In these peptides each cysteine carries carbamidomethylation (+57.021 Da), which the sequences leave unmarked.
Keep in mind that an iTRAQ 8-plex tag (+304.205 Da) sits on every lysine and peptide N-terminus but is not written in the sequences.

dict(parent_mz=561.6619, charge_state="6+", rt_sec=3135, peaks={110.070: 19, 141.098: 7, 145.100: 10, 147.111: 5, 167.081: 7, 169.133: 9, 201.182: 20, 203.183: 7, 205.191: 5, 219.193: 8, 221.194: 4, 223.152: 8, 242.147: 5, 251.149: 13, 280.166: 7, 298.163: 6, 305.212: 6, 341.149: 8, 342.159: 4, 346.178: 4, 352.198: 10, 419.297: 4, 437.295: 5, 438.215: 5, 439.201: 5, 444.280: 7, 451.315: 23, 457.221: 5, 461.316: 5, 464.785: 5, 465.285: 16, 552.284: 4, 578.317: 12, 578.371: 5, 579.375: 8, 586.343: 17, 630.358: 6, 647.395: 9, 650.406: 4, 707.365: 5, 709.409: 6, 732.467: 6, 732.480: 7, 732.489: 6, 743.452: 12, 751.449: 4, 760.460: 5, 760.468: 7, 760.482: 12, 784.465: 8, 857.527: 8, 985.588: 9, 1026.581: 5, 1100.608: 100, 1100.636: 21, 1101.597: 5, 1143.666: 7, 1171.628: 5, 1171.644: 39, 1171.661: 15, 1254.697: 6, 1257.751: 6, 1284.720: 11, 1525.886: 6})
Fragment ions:
mz,ion
110.07,H immonium
223.15,internal IH-CO
242.15,internal LQ
251.15,internal IH
305.21,intact tag
346.18,internal MIT
352.20,internal TIH
451.32,y1
461.32,b1
464.79,b5^2
465.29,y6-H2O^2
579.38,y2
630.36,b2-NH3
647.40,b2
650.41,y3
732.48,a3
743.45,b3-NH3
751.45,y4
760.48,b3
857.53,b4
985.59,b6
1100.61,b7
1171.66,b8
1254.70,y21^2
1284.72,b9
1525.89,b11
Best match: RWLPAGDALLQMITIHLPSPVTAQK (0.99)
Formula: C140[13C]14H254N40[15N]2O39S | Intensity explained: 52% | Backbone bonds with an ion: 14 of 24 | Protein: Elongation factor 2 (Eef2, P58252) | Protein's organism: Mus musculus | Precursor neutral mass: 3363.928 Da | Residues the ladder does not order: L10-Q11, M12-V21

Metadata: Organism(s): Mus musculus. Sample details: material: cultured fibroblast cells; time: 24 h treatment; medium: DMEM with 10% fetal bovine serum; mixed in run: normal NIH-3T3 and Ras-transformed NIH-3T3 cells treated with vehicle (DMSO), geldanamycin, PU-H71 or pochoxime A. The protease used was trypsin. Data acquired on TripleTOF 5600.